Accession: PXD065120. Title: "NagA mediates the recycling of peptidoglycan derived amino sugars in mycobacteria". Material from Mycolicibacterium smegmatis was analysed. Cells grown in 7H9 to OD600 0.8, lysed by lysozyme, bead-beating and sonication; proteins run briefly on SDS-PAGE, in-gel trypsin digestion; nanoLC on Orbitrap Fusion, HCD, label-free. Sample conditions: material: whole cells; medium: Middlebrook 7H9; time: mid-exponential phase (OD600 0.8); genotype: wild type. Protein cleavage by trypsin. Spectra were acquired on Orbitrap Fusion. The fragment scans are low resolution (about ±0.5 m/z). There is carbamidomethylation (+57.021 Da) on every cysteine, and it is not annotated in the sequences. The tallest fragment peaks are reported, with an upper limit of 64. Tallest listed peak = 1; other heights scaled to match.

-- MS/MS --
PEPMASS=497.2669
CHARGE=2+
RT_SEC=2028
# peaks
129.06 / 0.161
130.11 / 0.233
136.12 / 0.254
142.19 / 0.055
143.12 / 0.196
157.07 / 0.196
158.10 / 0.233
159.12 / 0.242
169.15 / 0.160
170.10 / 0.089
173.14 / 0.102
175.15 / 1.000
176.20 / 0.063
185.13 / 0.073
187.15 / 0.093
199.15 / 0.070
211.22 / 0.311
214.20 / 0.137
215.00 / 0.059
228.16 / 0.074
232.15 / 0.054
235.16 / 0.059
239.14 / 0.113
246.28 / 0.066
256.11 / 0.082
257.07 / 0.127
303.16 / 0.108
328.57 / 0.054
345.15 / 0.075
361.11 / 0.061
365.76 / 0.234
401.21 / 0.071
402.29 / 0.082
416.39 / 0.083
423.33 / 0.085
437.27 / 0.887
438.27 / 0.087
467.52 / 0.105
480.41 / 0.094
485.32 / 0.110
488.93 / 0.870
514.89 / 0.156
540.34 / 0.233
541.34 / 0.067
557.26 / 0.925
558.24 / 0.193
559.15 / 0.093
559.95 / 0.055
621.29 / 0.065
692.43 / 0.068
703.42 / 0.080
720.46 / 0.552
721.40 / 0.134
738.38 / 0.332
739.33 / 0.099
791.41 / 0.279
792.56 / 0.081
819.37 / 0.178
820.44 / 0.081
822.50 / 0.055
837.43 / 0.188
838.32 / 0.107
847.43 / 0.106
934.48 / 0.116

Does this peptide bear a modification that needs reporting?
Nope.

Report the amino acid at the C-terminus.
It is arginine (R).

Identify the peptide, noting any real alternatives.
{"RVWDYVR": 0.99}

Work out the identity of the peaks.
- 175.15: y_1
- 557.26: b_4
- 437.27: y_3
- 720.46: b_5
- 738.38: y_5
- 791.41: a_6
- 136.12: Imm-Y
- 159.12: Imm-W
- 158.10: y_1-NH3
- 540.34: b_4-NH3
- 157.07: y_1-H2O
- 558.24: b_4 iso1
- 837.43: y_6
- 819.37: b_6
- 129.06: a_1
- 721.40: b_5 iso1
- 239.14: b_2-NH3
- 838.32: y_6 iso1
- 739.33: y_5 iso1
- 438.27: y_3 iso1
- 256.11: b_2
- 703.42: b_5-NH3
- 228.16: a_2
- 692.43: a_5
- 541.34: b_4-NH3 iso1

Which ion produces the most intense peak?
At m/z 175.15: y_1, corresponding to the last residue (R), charge 1+.

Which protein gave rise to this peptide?
UDP-galactopyranose mutase (glf, I7GAR6), residues 82 to 88.

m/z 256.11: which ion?
Assignment for m/z 256.11: b_2, i.e. the first 2 residues (RV), charge 1+.